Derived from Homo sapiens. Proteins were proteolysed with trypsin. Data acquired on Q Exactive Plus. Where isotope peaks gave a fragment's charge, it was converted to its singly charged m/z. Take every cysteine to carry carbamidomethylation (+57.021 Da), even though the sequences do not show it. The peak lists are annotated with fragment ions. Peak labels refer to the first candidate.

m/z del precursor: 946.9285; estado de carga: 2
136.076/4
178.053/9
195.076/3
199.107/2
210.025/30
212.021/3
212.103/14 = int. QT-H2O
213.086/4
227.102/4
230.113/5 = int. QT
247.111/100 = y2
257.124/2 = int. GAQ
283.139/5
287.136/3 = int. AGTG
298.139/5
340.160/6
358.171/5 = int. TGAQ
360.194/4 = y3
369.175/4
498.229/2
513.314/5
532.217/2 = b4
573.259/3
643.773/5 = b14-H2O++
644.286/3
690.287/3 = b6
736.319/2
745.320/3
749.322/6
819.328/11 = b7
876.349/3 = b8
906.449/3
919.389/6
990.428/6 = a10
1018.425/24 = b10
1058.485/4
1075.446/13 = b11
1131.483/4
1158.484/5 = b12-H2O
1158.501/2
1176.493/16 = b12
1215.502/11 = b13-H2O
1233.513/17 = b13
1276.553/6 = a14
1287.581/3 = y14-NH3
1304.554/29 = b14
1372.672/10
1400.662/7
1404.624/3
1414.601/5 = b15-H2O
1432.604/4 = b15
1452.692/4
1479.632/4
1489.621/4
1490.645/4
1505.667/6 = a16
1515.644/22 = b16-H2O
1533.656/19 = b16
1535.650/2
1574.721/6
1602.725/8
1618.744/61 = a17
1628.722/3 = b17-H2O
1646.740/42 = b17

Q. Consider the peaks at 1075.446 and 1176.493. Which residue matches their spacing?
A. The gap comes to 101.047. The residue that fits is threonine (T), residue mass 101.048.

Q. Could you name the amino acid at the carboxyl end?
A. Methionine (M)

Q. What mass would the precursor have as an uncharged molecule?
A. By the relation M = (m/z − 1.00728) × 2, M is 1891.842 Da.

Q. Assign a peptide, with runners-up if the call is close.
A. MDERGTEGAAGTGAQTLPM
Certainty: 99%

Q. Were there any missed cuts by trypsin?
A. 1 missed: after R4.

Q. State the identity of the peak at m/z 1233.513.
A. The peak at m/z 1233.513 is assigned to b13, which represents the first 13 residues (MDERGTEGAAGTG), charge 1+.